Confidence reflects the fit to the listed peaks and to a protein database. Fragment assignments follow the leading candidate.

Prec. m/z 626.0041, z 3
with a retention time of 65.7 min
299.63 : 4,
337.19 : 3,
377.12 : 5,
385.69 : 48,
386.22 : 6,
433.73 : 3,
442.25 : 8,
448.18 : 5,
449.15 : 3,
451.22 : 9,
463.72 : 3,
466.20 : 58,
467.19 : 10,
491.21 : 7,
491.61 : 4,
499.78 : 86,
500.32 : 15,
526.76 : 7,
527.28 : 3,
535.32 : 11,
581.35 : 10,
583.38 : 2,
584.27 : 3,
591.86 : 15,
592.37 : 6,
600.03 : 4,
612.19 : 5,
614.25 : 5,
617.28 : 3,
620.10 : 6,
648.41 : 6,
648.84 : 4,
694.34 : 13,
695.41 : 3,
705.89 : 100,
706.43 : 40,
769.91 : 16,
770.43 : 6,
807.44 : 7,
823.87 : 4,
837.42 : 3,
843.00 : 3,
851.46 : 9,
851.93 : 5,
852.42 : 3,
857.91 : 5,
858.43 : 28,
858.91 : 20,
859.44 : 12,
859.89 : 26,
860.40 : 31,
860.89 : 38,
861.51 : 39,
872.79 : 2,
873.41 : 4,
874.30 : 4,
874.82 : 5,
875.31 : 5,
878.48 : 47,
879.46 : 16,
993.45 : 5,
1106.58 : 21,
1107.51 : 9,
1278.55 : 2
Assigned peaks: 466.20 y(3) +QYR, 694.34 y(5) +LD, 807.44 y(6) +I, 878.48 y(7) +A, 993.45 y(8) +D, 1106.58 y(9) +I, 1278.55 y(11) +GD, 442.25 b(1) +(tmtpro)-H, 770.43 b(4) +RGD, 385.69 b(4)^2, 499.78 b(6)^2 +ID, 535.32 b(7)^2 +A, 591.86 b(8)^2 +I, 648.41 b(9)^2 +L, 705.89 b(10)^2 +D, 769.91 b(11)^2 +Q, 851.46 b(12)^2 +Y, 581.35 y(4) or b(2)-NH3, 467.19 y(3) iso1, 695.41 y(5) iso1, 879.46 y(7) iso1, 1107.51 y(9) iso1
Suggested sequence: (tmtpro)-HRGDIDAILDQYR
Chance of being right: 99%
Molecular formula: C75[13C]7H131N23[15N]2O25
Monoisotopic mass: 1874.9923 Da
Precursor error: -1.0 ppm
Intensity explained: 56%
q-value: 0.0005
Species: Streptomyces formicae
Neutral mass: 1874.990 Da

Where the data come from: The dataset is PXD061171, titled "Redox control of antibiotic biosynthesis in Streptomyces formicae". Species: Streptomyces formicae. The sample: material: whole-cell biomass; medium: SFM agar; time: 5 days growth. The peptides result from digestion with trypsin. Spectra from Orbitrap Eclipse, fragmentation method CID. MS2 resolution: low (0.5 m/z tolerance).